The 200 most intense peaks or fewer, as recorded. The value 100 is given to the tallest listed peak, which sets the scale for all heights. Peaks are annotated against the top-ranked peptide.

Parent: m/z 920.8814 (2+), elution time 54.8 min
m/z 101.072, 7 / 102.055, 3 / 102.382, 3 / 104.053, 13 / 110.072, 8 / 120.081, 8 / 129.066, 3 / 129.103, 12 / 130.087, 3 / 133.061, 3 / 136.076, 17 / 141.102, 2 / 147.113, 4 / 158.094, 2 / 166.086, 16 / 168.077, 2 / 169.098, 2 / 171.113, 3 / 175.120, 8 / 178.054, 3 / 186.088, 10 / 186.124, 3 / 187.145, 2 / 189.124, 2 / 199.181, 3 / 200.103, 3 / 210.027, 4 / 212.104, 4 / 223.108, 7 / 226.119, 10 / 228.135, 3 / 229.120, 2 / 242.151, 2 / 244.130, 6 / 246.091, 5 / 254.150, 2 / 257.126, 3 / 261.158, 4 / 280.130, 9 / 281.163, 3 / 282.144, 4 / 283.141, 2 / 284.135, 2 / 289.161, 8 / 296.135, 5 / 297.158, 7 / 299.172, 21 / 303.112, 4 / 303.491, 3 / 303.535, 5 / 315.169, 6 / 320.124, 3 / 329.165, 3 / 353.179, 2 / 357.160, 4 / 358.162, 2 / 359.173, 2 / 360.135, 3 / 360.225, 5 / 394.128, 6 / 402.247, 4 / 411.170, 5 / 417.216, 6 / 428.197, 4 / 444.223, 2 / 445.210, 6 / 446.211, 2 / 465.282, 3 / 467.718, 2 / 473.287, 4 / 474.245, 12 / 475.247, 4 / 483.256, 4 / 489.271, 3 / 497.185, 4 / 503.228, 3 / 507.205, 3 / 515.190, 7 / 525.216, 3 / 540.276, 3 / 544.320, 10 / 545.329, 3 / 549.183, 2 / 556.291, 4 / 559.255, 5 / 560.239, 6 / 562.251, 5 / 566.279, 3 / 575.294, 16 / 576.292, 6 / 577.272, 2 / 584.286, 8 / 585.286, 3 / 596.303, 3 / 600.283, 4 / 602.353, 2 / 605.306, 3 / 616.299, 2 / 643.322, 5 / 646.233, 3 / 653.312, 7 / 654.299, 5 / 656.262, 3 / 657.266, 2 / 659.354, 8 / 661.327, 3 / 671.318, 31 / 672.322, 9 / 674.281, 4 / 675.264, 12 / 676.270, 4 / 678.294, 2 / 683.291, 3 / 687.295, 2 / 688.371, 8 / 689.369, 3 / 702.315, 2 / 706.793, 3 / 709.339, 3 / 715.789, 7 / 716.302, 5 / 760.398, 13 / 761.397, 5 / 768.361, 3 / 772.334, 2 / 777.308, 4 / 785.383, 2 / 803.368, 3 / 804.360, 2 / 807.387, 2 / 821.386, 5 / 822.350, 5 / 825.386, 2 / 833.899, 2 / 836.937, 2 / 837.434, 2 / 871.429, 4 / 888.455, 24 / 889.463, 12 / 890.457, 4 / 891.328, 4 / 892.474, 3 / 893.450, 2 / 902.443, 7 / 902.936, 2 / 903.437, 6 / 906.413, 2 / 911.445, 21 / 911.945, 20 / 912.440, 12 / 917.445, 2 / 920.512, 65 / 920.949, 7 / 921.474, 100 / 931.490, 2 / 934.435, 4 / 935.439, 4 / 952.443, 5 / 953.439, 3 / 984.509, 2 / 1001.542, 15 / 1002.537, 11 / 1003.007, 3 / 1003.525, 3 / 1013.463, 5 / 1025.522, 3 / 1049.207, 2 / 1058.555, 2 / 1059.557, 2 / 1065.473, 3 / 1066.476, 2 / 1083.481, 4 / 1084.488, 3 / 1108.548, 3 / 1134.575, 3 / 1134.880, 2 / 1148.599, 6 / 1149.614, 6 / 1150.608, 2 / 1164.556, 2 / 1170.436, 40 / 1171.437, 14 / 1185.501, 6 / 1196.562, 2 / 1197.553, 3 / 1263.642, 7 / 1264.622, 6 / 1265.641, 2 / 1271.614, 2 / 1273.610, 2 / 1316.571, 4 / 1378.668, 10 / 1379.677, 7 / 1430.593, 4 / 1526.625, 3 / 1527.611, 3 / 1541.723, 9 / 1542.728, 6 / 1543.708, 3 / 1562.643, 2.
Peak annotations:
| m/z | ion |
|---|---|
| 1170.44 | y13 |
| 671.32 | b7 |
| 166.09 | y1 |
| 1171.44 | y13 M+1 |
| 104.05 | imm(M) |
| 226.12 | b2-H2O |
| 672.32 | b7 M+1 |
| 280.13 | y3 |
| 120.08 | imm(F) |
| 653.31 | b7-H2O |
| 515.19 | int PGGMGD |
| 223.11 | y2 |
| 297.16 | b3-H2O |
| 715.79 | b16²⁺ |
| 315.17 | b3 |
| 1185.50 | b13 |
| 244.13 | b2 |
| 411.17 | y4 |
| 643.32 | a7 |
| 1013.46 | b11 |
| 654.30 | b7-NH3 |
| 246.09 | int GGM |
| 357.16 | int PAGM |
| 212.10 | int PGG |
| 1430.59 | b16 |
| 303.11 | int GGMG |
| 483.26 | b5 |
| 525.22 | y6 |
| 706.79 | b16-H2O²⁺ |
| 540.28 | b6 |
| 768.36 | b8 |
| 656.26 | y7 |
| 358.16 | int PAGM M+1 |
| 825.39 | b9 |
| 807.39 | b9-H2O |
| 657.27 | y7 M+1 |
| 687.30 | b15²⁺ |
Best hit: DKAPAGMPGGMGDMGGMGGF - 99%
Formula: C75H117N21O25S4
Precursor mass error: +3.8 ppm
Share of listed intensity explained: 23%
Observed mass: 1839.748 Da
Residues the ladder does not order: D1-K2, P4-A5, G10-M11, G12-D13

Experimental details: Species of origin: Cohnella sp. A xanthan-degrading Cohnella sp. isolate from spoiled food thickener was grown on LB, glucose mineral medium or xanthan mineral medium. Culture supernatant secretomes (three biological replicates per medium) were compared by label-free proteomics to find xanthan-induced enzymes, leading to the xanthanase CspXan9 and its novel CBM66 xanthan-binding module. The peptides result from digestion with trypsin. Instrument = Q Exactive HF; fragmentation = HCD.